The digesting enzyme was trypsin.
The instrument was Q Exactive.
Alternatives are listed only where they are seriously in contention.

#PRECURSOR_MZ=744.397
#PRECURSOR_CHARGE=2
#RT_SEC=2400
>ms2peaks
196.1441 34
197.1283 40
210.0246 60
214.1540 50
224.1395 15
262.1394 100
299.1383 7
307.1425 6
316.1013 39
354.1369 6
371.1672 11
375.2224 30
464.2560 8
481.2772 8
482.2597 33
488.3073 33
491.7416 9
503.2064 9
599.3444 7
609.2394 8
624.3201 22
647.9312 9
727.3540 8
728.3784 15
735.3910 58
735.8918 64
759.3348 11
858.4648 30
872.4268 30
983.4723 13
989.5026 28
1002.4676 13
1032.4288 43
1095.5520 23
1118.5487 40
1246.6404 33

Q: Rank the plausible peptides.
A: QLKEMNQQLIDK
How sure: near certain

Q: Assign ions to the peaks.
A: y2 at 262.1394; p-H2O²⁺ isotope at 735.8918; p-H2O²⁺ at 735.3910; a2 at 214.1540; y9 at 1118.5487; y4 at 488.3073; y10 at 1246.6404; b4-NH3 at 482.2597; y3 at 375.2224; y7 at 858.4648; b7 at 872.4268; y8 at 989.5026; b9-H2O at 1095.5520; b2-H2O at 224.1395; int. NQQ at 371.1672; b8-H2O²⁺ at 491.7416; b4-H2O at 481.2772

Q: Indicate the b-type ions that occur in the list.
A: b7.

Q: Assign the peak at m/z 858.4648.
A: The ion at m/z 858.4648 is y7, corresponding to the last 7 residues (NQQLIDK), charge 1+.

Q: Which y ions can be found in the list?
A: y2, y3, y4, y7, y8, y9 and y10.